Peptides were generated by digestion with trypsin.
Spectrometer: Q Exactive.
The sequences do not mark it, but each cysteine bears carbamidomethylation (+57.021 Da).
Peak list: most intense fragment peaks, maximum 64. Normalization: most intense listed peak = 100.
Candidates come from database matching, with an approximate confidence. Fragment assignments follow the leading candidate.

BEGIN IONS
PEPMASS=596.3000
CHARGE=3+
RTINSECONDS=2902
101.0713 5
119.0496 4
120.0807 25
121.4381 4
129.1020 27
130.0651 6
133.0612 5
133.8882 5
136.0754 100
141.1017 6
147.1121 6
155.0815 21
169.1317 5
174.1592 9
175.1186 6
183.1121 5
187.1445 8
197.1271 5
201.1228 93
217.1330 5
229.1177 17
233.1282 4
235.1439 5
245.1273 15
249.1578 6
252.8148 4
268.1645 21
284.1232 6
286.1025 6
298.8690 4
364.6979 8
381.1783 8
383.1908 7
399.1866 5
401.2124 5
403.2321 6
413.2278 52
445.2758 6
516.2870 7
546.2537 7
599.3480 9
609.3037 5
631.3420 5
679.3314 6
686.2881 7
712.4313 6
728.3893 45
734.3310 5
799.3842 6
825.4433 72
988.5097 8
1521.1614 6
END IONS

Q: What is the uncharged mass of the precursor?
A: Applying (m/z − 1.00728) × 3 yields 1785.878 Da.

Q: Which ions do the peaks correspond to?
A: 147.1121 -> y1, 445.2758 -> y4, 631.3420 -> y6, 728.3893 -> y7, 364.6979 -> y7++, 825.4433 -> y8, 413.2278 -> y8++, 988.5097 -> y9, 229.1177 -> b2, 686.2881 -> b7, 799.3842 -> b8, 129.1020 -> y1-H2O, 399.1866 -> b4-H2O, 201.1228 -> a2, 155.0815 -> int. PG, 268.1645 -> int. PGI, 284.1232 -> int. PAD, 381.1783 -> int. PPAD, 383.1908 -> int. DPGI, 101.0713 -> immonium Q, 136.0754 -> immonium Y

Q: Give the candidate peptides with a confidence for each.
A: DITSDPGIYPPADVQAK (confidence 0.99)